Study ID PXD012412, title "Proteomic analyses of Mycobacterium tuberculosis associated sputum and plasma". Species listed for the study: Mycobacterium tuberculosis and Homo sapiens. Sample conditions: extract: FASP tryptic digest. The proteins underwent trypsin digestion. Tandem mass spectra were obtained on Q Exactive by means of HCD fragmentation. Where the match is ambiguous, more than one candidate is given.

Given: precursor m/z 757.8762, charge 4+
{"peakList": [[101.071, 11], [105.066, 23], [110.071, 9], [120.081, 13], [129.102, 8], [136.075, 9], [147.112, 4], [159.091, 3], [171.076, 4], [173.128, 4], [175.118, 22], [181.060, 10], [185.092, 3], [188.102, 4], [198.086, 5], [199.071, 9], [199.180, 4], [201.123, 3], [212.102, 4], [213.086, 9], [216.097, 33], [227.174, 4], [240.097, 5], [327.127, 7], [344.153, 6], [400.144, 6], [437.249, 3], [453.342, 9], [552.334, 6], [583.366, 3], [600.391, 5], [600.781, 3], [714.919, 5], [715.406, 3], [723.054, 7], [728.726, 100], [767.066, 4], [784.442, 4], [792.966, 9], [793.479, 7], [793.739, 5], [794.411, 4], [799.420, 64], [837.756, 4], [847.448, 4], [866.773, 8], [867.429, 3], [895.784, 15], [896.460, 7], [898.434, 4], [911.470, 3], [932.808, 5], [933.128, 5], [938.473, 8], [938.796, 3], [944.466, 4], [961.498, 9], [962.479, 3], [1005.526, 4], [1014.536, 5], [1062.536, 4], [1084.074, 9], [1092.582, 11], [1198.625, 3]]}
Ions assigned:
y(1): 175.118
y(5): 600.391
y(10)++: 552.334
y(13)++: 714.919
y(14)++: 792.966
y(19)++: 1092.582
y(19)+++: 728.726
y(20)+++: 767.066
y(21)++: 1198.625
y(21)+++: 799.420
y(22)+++: 837.756
y(23)+++: 866.773
y(24)+++: 895.784
y(25)+++: 938.473
b(2): 216.097
b(3): 344.153
y(5)-NH3: 583.366
y(19)-NH3++: 1084.074
b(2)-H2O: 198.086
b(2)-NH3: 199.071
b(3)-NH3: 327.127
a(2): 188.102
internal-DP-CO: 185.092
internal-PN: 212.102
internal-DP: 213.086
imm(Q): 101.071
imm(Y): 136.075
Match: SQQSSDPDPNC(+71.04)VDRPVEGYLAVAVVRR (35%)
Observed mass: 3027.476 Da